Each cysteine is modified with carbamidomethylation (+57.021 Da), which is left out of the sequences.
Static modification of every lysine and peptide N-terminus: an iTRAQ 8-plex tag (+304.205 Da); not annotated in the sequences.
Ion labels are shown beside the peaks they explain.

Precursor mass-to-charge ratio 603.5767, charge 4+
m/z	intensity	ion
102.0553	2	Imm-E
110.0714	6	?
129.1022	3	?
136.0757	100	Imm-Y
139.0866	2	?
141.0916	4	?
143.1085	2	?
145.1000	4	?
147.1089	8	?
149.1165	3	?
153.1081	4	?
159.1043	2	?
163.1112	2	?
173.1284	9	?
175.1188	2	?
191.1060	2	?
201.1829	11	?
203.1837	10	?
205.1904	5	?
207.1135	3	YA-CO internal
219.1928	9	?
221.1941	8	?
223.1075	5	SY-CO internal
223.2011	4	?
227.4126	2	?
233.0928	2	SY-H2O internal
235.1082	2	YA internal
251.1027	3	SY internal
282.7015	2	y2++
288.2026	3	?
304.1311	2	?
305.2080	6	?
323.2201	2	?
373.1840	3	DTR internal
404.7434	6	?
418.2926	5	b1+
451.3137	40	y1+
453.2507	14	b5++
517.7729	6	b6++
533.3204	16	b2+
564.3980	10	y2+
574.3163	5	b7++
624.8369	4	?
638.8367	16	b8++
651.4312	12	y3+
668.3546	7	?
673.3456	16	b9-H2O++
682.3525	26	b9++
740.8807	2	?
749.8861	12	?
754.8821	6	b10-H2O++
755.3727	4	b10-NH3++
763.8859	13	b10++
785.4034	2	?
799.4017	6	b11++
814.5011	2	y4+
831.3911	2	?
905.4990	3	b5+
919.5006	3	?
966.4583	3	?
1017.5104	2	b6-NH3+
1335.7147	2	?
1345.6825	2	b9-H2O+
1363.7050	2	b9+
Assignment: IDTRN(+0.98)ELESYAYSLK (very high, 98%)
PTMs: deamidation on N5
Calculated monoisotopic mass: 2410.2841 Da
Error: -2.7 ppm
Cleavages seen: 12 of 14
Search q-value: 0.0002
From protein: Endoplasmic reticulum chaperone BIP (HSPA5, A0A8C2RB60)
Species: Capra hircus
Precursor neutral mass: 2410.278 Da

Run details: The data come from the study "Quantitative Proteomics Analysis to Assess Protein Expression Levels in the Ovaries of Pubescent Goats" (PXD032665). Source organism: Capra hircus. Experimental condition: strain: Anhui white goat; material: ovary; itraq mix: prepubertal and pubertal ovaries. The peptides result from digestion with trypsin. MS instrument: Q Exactive HF.